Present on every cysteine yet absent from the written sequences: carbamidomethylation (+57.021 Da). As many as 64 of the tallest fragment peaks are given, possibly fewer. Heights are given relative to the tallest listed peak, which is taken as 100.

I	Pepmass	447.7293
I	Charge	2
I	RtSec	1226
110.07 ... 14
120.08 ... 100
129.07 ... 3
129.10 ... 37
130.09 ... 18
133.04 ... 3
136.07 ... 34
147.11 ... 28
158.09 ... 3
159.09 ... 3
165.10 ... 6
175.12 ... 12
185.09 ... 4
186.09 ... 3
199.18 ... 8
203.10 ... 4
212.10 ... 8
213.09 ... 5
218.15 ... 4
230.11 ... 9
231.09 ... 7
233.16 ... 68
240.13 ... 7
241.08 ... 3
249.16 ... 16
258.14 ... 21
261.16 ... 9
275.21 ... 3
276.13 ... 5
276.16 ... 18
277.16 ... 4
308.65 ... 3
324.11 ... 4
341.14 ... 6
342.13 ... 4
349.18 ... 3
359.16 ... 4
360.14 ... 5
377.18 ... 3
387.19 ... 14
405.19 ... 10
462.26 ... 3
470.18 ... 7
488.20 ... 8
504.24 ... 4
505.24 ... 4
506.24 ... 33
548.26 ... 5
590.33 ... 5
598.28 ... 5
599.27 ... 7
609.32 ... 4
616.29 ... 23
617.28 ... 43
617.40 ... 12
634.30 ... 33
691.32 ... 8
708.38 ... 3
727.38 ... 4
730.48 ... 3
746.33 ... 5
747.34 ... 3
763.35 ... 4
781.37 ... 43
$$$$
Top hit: LFQTEEK - 0.85; IFQTEEK - 0.15
The I/L forms fit the peaks equally well.
Error: -6.0 ppm | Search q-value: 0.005 | Order not shown by the fragments: none
Fragment ions (top candidate):
| m/z | ion |
|---|---|
| 147.11 | y1 |
| 405.19 | y3 |
| 506.24 | y4 |
| 634.30 | y5 |
| 781.37 | y6 |
| 261.16 | b2 |
| 129.10 | y1-18 |
| 130.09 | y1-17 |
| 258.14 | y2-18 |
| 387.19 | y3-18 |
| 616.29 | y5-18 |
| 617.28 | y5-17 |
| 308.65 | y5-18^2 |
| 763.35 | y6-18 |
| 233.16 | a2 |
| 203.10 | int(TE-28) |
| 212.10 | int(QT-18) |
| 213.09 | int(TE-18) |
| 230.11 | int(QT) |
| 231.09 | int(TE) |
| 360.14 | int(TEE) |
| 377.18 | int(FQT) |
| 120.08 | imm(F) |
Likely interfering peptide: LLQEQHQLSSR (3+, m/z 446.91): y1 175.12, y3 349.18, y4 462.26, y5 590.33, y6 727.38

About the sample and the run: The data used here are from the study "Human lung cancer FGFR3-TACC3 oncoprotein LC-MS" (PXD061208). organism=Homo sapiens. Sample conditions: strain: A549; material: cell lysate immunoprecipitate; extract: anti-FLAG immunoprecipitation. The proteins had been digested by trypsin. The instrument in this experiment was Orbitrap Exploris 480; ions were fragmented by HCD.